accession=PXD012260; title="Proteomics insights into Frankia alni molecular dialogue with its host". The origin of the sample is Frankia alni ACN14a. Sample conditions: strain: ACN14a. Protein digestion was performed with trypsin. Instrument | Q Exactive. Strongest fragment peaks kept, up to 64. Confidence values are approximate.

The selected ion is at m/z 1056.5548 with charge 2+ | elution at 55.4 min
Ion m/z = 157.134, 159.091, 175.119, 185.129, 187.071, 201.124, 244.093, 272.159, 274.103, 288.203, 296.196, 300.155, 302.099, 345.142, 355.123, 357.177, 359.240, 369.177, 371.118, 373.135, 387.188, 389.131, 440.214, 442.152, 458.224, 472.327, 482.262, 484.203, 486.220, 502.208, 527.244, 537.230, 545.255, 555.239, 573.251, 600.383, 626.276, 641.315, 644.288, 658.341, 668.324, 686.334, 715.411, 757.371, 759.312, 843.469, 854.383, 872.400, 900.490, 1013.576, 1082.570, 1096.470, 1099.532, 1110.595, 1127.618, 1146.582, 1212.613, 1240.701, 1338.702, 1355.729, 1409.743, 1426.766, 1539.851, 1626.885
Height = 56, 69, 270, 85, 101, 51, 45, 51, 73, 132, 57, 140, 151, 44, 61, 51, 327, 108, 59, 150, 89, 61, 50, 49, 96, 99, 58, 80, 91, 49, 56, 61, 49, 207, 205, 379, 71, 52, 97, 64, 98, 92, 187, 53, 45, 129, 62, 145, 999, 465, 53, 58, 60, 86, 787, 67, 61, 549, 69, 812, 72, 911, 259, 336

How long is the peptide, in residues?
20 residues in total.

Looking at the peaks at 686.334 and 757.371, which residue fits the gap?
The gap is 71.037, which matches alanine (A), residue mass 71.037.

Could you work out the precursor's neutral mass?
First m/z − 1.00728, then × 2: 2111.095 Da.

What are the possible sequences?
IADGESLADLNLGQDQIALR (prob. 0.99)

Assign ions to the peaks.
175.12 (y1), 288.20 (y2), 359.24 (y3), 472.33 (y4), 600.38 (y5), 715.41 (y6), 843.47 (y7), 900.49 (y8), 1013.58 (y9), 1127.62 (y10), 1240.70 (y11), 1355.73 (y12), 1426.77 (y13), 1539.85 (y14), 1626.89 (y15), 185.13 (b2), 300.16 (b3), 357.18 (b4), 486.22 (b5), 573.25 (b6), 686.33 (b7), 757.37 (b8), 872.40 (b9), 1099.53 (b11), 1212.61 (b12), 1110.60 (y10-NH3), 1338.70 (y12-NH3), 1409.74 (y13-NH3), 555.24 (b6-H2O), 668.32 (b7-H2O), 854.38 (b9-H2O), 157.13 (a2), 272.16 (a3), 458.22 (a5), 545.26 (a6), 658.34 (a7), 187.07 (AD internal), 201.12 (SL internal), 244.09 (QD internal), 274.10 (GES internal), 302.10 (DGE internal), 373.14 (ADGE internal), 387.19 (GESL internal), 389.13 (DGES internal)